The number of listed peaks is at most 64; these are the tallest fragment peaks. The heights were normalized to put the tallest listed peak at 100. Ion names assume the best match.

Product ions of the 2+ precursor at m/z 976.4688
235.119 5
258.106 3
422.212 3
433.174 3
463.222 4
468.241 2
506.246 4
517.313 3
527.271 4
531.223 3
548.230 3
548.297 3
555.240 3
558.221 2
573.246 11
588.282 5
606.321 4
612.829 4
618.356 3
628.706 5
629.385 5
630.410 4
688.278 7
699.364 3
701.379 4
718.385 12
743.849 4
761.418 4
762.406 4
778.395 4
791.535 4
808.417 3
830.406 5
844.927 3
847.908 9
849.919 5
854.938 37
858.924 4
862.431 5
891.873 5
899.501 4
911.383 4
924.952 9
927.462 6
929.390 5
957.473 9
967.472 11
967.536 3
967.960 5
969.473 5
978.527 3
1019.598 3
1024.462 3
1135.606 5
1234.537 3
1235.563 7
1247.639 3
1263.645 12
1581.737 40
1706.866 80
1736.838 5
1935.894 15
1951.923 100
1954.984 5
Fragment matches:
  778.395 y6
  1234.537 y10
  1581.737 y13
  847.908 y14++
  258.106 b2
  468.241 b4
  718.385 b6
  548.230 y4-H2O
  588.282 b5-NH3
  967.472 p-H2O++
  967.960 p-NH3++
  1951.923 p
Match: QEIPHIPDEDIVEMMR
Estimated confidence: 0.90
Mods: none
Molecular formula: C83H134N22O28S2
Calculated mass: 1950.9179 Da
Bonds covered: 5 of 15
Stretches of unproven order: Q1-E2, H5-I6, P7-D10, I11-R16

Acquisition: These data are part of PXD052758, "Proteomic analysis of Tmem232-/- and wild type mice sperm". Sampled organism(s): Mus musculus. Sample details: material: sperm from caudal epididymis; time: 8 weeks old; multiplexed genotypes: Tmem232 knockout and wild type. Enzymatic digestion was performed using trypsin. Data acquired on timsTOF Pro. These are deconvoluted peaks, so an ion of higher charge, the precursor included, can appear at its 1+ m/z.